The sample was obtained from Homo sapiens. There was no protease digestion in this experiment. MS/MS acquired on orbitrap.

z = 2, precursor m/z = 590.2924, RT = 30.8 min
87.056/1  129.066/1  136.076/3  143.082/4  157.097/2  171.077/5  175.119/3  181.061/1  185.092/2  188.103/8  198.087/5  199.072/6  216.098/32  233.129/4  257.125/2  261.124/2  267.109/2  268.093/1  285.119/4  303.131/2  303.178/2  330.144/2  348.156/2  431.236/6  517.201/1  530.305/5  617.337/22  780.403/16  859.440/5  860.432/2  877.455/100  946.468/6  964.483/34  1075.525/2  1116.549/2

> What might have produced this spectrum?
NTSPYSVQQR (confident, 99%)

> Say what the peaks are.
[(877.455, "y7"), (964.483, "y8"), (216.098, "b2"), (617.337, "y5"), (780.403, "y6"), (188.103, "a2"), (946.468, "y8-H2O"), (431.236, "y3"), (199.072, "b2-NH3"), (530.305, "y4"), (198.087, "b2-H2O"), (859.440, "y7-H2O"), (233.129, "int(PY-CO)"), (285.119, "b3-H2O"), (175.119, "y1"), (136.076, "imm(Y)"), (330.144, "int(SPY-H2O)"), (185.092, "int(SP)"), (261.124, "int(PY)"), (860.432, "y7-NH3"), (257.125, "int(QQ)"), (157.097, "int(SP-CO)"), (348.156, "int(SPY)"), (303.178, "y2"), (303.131, "b3"), (87.056, "a1")]